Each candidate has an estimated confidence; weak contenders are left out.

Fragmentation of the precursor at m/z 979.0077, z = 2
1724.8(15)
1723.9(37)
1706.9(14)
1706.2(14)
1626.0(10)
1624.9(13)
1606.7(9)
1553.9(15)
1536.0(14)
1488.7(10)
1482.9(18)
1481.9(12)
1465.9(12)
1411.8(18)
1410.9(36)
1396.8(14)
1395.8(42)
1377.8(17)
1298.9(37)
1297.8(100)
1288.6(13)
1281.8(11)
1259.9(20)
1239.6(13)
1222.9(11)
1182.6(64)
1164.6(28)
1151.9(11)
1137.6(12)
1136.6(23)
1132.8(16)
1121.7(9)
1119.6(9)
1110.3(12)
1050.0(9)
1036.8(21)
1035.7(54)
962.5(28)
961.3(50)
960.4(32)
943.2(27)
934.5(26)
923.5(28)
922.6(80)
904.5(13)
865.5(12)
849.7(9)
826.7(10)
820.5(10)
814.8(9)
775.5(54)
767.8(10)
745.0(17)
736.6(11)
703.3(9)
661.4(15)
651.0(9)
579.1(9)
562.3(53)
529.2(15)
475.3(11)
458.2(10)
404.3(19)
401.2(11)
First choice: GLASFAIDFLM[Oxidation]GGVSAAVSK
Certainty: high
PTMs: oxidation on M11
Share of listed intensity explained: 60%
Bond coverage: 11 of 19
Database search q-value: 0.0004
Neutral mass: 1956.001 Da
Identified fragments: 404.3 (y4) | 475.3 (y5) | 562.3 (y6) | 661.4 (y7) | 1035.7 (y11) | 1297.8 (y13) | 1410.9 (y14) | 1481.9 (y15) | 1239.6 (b12) | 1395.8 (b14) | 1482.9 (b15) | 1553.9 (b16) | 1624.9 (b17) | 1723.9 (b18) | 849.7 (y17-H2O²⁺) | 458.2 (b5-H2O) | 1377.8 (b14-H2O) | 775.5 (y9 or b8) | 904.5 (b9-H2O or y10-H2O) | 922.6 (y10 or b9) | 1164.6 (b11-H2O or y12-H2O) | 1182.6 (y12 or b11) | 1036.8 (y11+i) | 1298.9 (y13+i) | 1396.8 (b14+i) | 1411.8 (y14+i) | 1626.0 (b17+i) | 1724.8 (b18+i)

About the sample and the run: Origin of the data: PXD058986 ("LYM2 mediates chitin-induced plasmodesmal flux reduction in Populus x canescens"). The sample was sourced from Populus tremula x Populus alba. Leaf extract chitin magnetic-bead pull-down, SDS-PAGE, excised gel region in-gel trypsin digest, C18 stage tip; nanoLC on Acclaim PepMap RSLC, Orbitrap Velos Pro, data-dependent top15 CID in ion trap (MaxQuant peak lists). The sample: strain: INRA 717-1B4; material: leaf; extract: chitin bead affinity pull-down, SDS-PAGE gel slice in-gel tryptic digest. The enzyme used for digestion was trypsin. Note that the instrument was LTQ Orbitrap Velos. Fragment m/z values are accurate only to about 0.5.